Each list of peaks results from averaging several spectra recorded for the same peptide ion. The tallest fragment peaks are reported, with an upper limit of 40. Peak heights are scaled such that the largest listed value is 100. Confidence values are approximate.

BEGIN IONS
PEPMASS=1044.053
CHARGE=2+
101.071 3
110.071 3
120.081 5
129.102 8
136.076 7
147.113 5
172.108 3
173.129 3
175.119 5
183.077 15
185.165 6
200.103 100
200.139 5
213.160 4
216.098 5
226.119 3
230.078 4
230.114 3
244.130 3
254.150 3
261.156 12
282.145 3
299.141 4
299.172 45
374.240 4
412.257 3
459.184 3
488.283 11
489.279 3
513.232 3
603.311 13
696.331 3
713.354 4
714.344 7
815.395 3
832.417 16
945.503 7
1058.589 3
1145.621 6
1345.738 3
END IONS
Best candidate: AQVIN[+0.9840]TNSLSLITQN[+0.9840]NINK (confidence 0.45); alternatively AQVINTN[+0.9840]SLSLITQN[+0.9840]NINK (confidence 0.30); alternatively AQVIN[+0.9840]TNSLSLITQNN[+0.9840]INK (confidence 0.15); alternatively AQVINTN[+0.9840]SLSLITQNN[+0.9840]INK (confidence 0.10)
The peaks do not settle the modification site.
Organism: Escherichia coli
Fragment annotation, taking the likeliest candidate: 147.113 = y(1), 261.156 = y(2), 374.240 = y(3), 488.283 = y(4), 603.311 = y(5), 832.417 = y(7), 945.503 = y(8), 1058.589 = y(9), 1145.621 = y(10), 1345.738 = y(12), 200.103 = b(2), 299.172 = b(3), 412.257 = b(4), 129.102 = y(1)-H2O, 244.130 = y(2)-NH3, 714.344 = y(6)-NH3, 815.395 = y(7)-NH3, 183.077 = b(2)-NH3, 282.145 = b(3)-NH3, 172.108 = a(2), 185.165 = internal-VI-CO, 213.160 = internal-VI, 216.098 = internal-TN, 230.078 = internal-N[+0.9840]N, 230.114 = internal-TQ, 459.184 = internal-TQN[+0.9840]N, 101.071 = imm(Q), 489.279 = y(4) 13C

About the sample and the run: Taxonomy: Escherichia coli. Precursors were fragmented using HCD.